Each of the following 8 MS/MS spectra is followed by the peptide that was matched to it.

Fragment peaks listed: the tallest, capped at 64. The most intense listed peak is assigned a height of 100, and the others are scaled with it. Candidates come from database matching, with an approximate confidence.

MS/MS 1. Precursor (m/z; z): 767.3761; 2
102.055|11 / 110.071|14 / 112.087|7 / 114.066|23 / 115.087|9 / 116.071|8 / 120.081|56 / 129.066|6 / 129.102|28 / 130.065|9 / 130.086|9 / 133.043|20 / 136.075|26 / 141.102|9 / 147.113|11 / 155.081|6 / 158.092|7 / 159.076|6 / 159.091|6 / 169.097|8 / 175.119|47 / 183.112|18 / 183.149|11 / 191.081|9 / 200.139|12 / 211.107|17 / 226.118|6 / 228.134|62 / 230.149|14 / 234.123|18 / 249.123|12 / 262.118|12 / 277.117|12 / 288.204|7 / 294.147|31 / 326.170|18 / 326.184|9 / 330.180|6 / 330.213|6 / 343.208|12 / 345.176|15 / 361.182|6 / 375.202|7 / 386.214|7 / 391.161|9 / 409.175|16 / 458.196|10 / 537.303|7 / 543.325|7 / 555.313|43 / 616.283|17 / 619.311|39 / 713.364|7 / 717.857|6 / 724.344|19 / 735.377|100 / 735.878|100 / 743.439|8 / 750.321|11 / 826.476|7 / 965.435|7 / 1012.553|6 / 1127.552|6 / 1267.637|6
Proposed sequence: GERDWM(+15.99)SIVTPAR
Probability: 90%
Other candidates: none
Identified fragments:
imm. E 102.055
imm. R-NH3 112.087
y1-NH3 158.092
a2 159.076
imm. W 159.091
y1 175.119
y3-NH3 326.184
y3 343.208
b4 458.196
y5 543.325
prec-CH4SO(2+) 735.377
prec-CH4SO(2+) 13C 735.878
y7 743.439
y8-CH4SO 826.476
y9-CH4SO 1012.553
b10-CH4SO 1127.552

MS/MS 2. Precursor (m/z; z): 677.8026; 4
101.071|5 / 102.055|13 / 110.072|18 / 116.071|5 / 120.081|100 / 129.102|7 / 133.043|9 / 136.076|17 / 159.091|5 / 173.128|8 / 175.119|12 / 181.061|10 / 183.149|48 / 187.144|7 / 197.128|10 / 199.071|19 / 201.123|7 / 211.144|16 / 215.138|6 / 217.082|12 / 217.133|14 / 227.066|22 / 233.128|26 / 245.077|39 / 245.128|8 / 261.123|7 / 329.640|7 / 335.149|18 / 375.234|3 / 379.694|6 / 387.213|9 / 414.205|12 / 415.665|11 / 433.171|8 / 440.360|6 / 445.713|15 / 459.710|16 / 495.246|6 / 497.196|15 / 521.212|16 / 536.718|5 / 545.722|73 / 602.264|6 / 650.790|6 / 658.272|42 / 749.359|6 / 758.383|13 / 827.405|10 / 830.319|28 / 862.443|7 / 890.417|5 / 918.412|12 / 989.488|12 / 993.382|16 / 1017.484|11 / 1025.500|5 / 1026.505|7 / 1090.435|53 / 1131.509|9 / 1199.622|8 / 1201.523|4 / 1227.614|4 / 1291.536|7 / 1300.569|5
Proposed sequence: EDFPFLREDC(+57.02)VPLPYGDHGEC(+57.02)R
Probability: 99%
Other candidates: none
Identified fragments:
a1 102.055
imm. H 110.072
imm. F 120.081
imm. C(cam) 133.043
imm. Y 136.076
y1 175.119
PL-CO internal 183.149
VP internal 197.128
PL internal 211.144
a2 217.082
FP-CO internal 217.133
b2-H2O 227.066
PY-CO internal 233.128
b2 245.077
FP internal 245.128
PY internal 261.123
y5(2+) 329.640
y2 335.149
y7(2+) 415.665
PYGD internal 433.171
y8(2+) 497.196
y4 521.212
y9-H2O(2+) 536.718
y9(2+) 545.722
y10(2+) 602.264
y11(2+) 650.790
y5 658.272
PFLRED internal 758.383
y7 830.319
y8 993.382
y9 1090.435
b9-H2O 1131.509
b10-H2O 1291.536
y11 1300.569

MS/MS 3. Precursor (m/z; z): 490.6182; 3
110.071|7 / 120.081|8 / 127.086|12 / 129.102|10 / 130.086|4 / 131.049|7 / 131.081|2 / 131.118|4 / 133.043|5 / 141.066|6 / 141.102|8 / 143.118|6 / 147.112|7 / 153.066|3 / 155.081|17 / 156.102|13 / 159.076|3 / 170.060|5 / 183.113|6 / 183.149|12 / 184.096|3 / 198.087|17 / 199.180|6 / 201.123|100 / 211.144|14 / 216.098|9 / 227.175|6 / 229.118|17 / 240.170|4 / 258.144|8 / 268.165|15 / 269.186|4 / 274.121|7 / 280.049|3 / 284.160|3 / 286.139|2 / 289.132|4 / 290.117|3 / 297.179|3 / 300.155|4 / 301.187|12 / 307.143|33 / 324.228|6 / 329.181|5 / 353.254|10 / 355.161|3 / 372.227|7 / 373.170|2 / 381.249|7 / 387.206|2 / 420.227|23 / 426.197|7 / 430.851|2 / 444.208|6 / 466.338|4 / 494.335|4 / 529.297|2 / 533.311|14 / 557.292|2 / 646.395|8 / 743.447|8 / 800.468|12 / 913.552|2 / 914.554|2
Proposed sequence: DIASGLIGPLILC(+57.02)K
Probability: 99%
Other candidates: none
Identified fragments:
GP-CO internal 127.086
y1-H2O 129.102
y1-NH3 130.086
AS-CO internal 131.081
imm. C(cam) 133.043
AS-H2O internal 141.066
y1 147.112
GP internal 155.081
AS internal 159.076
PL-CO internal 183.149
ASG-H2O internal 198.087
LI-CO internal 199.180
a2 201.123
PL internal 211.144
ASG internal 216.098
LI internal 227.175
b2 229.118
SGL internal 258.144
IGP internal 268.165
LC(+57.02) internal 274.121
y2-H2O 289.132
y2-NH3 290.117
b3 300.155
y2 307.143
PLI internal 324.228
IASG internal 329.181
y6(2+) 372.227
LIGP internal 381.249
ILC(+57.02) internal 387.206
y3 420.227
b5-H2O 426.197
b5 444.208
a6 529.297
y4 533.311
b6 557.292
y5 646.395
y6 743.447
y7 800.468
y8 913.552
y8 13C 914.554

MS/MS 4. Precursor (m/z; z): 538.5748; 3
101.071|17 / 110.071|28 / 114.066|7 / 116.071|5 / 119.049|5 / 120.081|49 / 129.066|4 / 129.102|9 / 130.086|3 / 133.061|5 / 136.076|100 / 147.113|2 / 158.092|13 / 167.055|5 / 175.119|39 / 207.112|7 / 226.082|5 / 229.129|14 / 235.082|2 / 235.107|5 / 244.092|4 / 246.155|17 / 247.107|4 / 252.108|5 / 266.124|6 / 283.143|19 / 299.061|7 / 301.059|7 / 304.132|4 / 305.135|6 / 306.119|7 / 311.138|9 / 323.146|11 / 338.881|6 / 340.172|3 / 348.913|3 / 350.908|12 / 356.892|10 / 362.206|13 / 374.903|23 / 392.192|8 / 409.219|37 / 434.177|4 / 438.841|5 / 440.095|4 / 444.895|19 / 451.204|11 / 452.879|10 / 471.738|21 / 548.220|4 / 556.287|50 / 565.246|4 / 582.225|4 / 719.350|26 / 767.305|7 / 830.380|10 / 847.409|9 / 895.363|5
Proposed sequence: ANHQNSDQYFYAR
Probability: 99%
Other candidates: none
Identified fragments:
imm. Q 101.071
imm. H 110.071
imm. F 120.081
imm. Y 136.076
a2 158.092
y1 175.119
YA-CO internal 207.112
y2-NH3 229.129
YA internal 235.107
DQ internal 244.092
y2 246.155
NH internal 252.108
HQ internal 266.124
YF-CO internal 283.143
b3-H2O 305.135
b3-NH3 306.119
YF internal 311.138
b3 323.146
y3-NH3 392.192
y3 409.219
b4-NH3 434.177
b4 451.204
b5-NH3 548.220
y4 556.287
b5 565.246
y5 719.350
b7 767.305
y6-NH3 830.380
y6 847.409
b8 895.363

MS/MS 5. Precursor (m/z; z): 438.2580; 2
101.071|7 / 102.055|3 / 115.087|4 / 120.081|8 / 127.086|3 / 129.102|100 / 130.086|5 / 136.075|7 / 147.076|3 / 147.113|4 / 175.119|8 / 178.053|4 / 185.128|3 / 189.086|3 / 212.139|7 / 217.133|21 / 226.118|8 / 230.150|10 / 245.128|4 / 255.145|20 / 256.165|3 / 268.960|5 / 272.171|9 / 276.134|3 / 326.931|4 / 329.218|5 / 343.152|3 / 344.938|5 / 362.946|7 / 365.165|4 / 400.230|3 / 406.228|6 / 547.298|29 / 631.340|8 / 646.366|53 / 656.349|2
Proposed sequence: TKVFQPR
Probability: 99%
Other candidates: none
Identified fragments:
imm. Q 101.071
imm. F 120.081
y1 175.119
b2-H2O 212.139
b2 230.150
y2-NH3 255.145
y2 272.171
b3 329.218
y3 400.230
y4 547.298
y5 646.366

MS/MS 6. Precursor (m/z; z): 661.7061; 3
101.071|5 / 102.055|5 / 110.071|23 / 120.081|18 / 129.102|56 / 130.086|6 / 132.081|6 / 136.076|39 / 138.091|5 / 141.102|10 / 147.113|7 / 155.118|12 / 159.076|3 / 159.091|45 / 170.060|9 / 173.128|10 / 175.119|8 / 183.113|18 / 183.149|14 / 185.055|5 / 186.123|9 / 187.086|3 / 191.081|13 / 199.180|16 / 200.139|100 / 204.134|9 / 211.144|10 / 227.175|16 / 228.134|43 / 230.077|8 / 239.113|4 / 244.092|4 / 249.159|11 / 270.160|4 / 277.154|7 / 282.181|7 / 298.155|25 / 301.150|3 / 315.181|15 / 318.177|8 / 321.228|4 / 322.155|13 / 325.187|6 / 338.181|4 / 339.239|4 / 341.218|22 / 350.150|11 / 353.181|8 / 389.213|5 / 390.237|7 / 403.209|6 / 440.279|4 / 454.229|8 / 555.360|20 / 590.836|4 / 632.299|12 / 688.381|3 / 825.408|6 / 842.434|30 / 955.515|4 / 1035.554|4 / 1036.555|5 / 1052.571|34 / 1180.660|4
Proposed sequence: NLIIYWKPLPINEANGK
Probability: 99%
Other candidates: none
Identified fragments:
imm. E 102.055
y1-H2O 129.102
y1-NH3 130.086
imm. Y 136.076
y1 147.113
imm. W 159.091
PL-CO internal 183.149
y2-H2O 186.123
LI-CO internal 199.180
a2 200.139
y2 204.134
PL internal 211.144
LI internal 227.175
b2 228.134
NE internal 244.092
IY-CO internal 249.159
IY internal 277.154
y3-NH3 301.150
WK internal 315.181
y3 318.177
YW-CO internal 322.155
PIN internal 325.187
KPL internal 339.239
b3 341.218
YW internal 350.150
y4 389.213
IIY internal 390.237
PINE internal 454.229
y11(2+) 590.836
y6 632.299
y8-NH3 825.408
y8 842.434
y9 955.515
y10-NH3 1035.554
y10-NH3 13C 1036.555
y10 1052.571
y11 1180.660

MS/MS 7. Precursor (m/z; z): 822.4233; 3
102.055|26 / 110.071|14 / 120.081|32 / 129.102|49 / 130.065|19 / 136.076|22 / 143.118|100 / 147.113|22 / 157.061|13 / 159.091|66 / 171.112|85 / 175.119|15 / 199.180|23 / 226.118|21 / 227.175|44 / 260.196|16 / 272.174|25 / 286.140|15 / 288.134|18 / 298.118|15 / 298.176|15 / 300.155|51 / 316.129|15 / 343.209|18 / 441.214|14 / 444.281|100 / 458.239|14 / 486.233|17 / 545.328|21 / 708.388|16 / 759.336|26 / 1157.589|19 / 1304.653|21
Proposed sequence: GLEWIGEINKDSSTINYTPSLK
Probability: 90%
Other candidates: none
Identified fragments:
imm. E 102.055
y1-H2O 129.102
imm. Y 136.076
a2 143.118
y1 147.113
imm. W 159.091
b2 171.112
y2 260.196
TPS internal 286.140
EW-CO internal 288.134
EW-H2O internal 298.118
PSL internal 298.176
b3 300.155
EW internal 316.129
y4 444.281
a4 458.239
b4 486.233
y5 545.328
y6 708.388

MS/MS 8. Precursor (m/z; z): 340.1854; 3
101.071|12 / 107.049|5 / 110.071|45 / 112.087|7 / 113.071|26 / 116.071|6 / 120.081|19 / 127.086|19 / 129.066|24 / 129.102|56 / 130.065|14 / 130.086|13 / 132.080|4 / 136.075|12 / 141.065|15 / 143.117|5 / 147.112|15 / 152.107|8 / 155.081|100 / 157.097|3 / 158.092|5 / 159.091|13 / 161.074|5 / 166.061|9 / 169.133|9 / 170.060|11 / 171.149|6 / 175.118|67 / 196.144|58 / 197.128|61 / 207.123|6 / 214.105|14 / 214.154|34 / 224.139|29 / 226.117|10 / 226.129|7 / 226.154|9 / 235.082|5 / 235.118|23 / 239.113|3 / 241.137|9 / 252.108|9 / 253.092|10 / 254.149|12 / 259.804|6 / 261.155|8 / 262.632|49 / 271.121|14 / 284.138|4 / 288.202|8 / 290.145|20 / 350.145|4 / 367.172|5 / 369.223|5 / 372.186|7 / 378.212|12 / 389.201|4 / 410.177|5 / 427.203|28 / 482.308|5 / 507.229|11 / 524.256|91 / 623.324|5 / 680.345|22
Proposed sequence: QLPGVPHDR
Probability: 99%
Other candidates: none
Identified fragments:
a1 101.071
imm. H 110.071
imm. R-NH3 112.087
y1-NH3 158.092
y1 175.118
y3(2+) 214.105
a2 214.154
b2-H2O 224.139
PGV internal 254.149
y7(3+) 259.804
y4(2+) 262.632
y2 290.145
PHD internal 350.145
b4-H2O 378.212
y7(2+) 389.201
y3-NH3 410.177
y3 427.203
y4-NH3 507.229
y4 524.256
y5 623.324
y6 680.345

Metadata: Sample: Rattus norvegicus. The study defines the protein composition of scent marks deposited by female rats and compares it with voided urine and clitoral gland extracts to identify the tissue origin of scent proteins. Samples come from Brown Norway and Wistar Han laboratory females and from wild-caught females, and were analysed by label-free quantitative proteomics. Digested with trypsin.